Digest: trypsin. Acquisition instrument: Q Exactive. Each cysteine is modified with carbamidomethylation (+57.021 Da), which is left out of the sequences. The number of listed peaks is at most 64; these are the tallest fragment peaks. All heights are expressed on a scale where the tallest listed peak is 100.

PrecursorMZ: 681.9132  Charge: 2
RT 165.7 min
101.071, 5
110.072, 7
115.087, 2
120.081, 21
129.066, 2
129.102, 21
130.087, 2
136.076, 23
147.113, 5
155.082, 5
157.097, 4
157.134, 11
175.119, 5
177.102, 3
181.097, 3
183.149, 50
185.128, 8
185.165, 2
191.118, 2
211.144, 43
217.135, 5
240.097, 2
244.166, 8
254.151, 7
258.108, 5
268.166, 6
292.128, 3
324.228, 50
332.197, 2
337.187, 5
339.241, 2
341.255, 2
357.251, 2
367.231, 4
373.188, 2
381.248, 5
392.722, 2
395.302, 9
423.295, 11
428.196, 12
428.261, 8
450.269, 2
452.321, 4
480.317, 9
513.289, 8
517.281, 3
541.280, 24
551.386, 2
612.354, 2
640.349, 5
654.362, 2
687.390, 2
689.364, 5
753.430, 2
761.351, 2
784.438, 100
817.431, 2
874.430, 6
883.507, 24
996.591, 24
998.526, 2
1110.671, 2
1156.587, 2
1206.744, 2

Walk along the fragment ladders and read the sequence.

Precursor at m/z 681.9132 and 2+, hence neutral mass 1361.812 Da.

From the C-terminus, the y series, with water plus one proton (19.018) as its origin:
y1 147.113: +128.095 = K
y2 244.166: +97.053 = P
y3 357.251: +113.085 = L/I
y4 517.281: +160.030 = C(+57.02)
y6 687.390: +170.109 = a gap consistent with A + V, or G + L/I
y7 784.438: +97.048 = P
y8 883.507: +99.069 = V
y9 996.591: +113.084 = L/I
Spacing between the final y ion and MH+: 366.23 = an unread stretch

Starting from a proton (1.007), the b series reads from the N-terminus:
b ion 157.097: +156.090 = a gap consistent with R, or G + V
b ion 254.151: +97.054 = P
b ion 367.231: +113.080 = L/I
b ion 480.317: +113.086 = L/I

Result: {156.090}PLLVP{170.109}CLPK, incomplete where a mass is shown. Any L could be I.

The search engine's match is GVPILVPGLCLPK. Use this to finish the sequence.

GV accounts for the 156.090 gap (calc. 156.090).
GL accounts for the 170.109 gap (calc. 170.106).
Peptide mass: 1361.810 Da (calculated).

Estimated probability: 99%
Annotation: 129.102 (a2); 130.087 (y1-17); 147.113 (y1); 157.097 (b2); 244.166 (y2); 254.151 (b3); 268.166 (internal PGL); 324.228 (internal PIL); 339.241 (y3-18); 357.251 (y3); 367.231 (b4); 392.722 (y7(2+)); 423.295 (internal VPIL); 428.196 (internal PGLC); 452.321 (a5); 480.317 (b5); 517.281 (y4); 541.280 (internal PGLCL); 687.390 (y6); 784.438 (y7); 883.507 (y8); 996.591 (y9)